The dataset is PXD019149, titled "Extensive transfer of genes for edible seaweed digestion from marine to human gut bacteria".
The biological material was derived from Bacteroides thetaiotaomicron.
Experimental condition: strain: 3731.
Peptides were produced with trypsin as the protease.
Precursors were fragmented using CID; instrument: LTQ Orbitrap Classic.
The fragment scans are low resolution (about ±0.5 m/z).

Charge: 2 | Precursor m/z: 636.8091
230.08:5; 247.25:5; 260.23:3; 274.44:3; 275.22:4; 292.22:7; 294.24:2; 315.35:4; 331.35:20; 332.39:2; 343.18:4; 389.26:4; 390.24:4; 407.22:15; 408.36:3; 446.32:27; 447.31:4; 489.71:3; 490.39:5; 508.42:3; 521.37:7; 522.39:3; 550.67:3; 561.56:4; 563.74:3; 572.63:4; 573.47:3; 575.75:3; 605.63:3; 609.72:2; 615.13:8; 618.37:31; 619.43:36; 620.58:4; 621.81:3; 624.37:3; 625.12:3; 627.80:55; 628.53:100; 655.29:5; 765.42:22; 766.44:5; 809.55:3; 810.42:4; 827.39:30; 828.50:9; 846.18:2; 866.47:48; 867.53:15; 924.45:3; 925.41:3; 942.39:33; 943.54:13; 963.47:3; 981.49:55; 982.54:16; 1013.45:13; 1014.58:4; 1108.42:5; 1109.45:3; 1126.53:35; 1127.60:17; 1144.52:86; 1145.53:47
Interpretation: KYDTFGDDALK
Posterior probability: 99%
Formula: C57H85N13O20 | Theoretical neutral mass: 1271.6034 Da | Intensity explained: 73% | Neutral mass: 1271.604 Da | Order not fixed by the main ion series: G6-D7
Labelled peaks: 260.23 = y2, 275.22 = b2-NH3, 292.22 = b2, 331.35 = y3, 389.26 = b3-H2O, 407.22 = b3, 408.36 = b3 iso1, 446.32 = y4, 447.31 = y4 iso1, 490.39 = b4-H2O, 508.42 = b4, 618.37 = y6, 627.80 = precursor-H2O^2, 655.29 = b5, 765.42 = y7, 766.44 = y7 iso1, 810.42 = b7-NH3, 827.39 = b7, 828.50 = b7 iso1, 866.47 = y8, 867.53 = y8 iso1, 924.45 = b8-H2O, 925.41 = b8-NH3, 942.39 = b8, 943.54 = b8 iso1, 963.47 = y9-H2O, 981.49 = y9, 982.54 = y9 iso1, 1013.45 = b9, 1014.58 = b9 iso1, 1126.53 = b10, 1127.60 = b10 iso1, 1144.52 = y10, 1145.53 = y10 iso1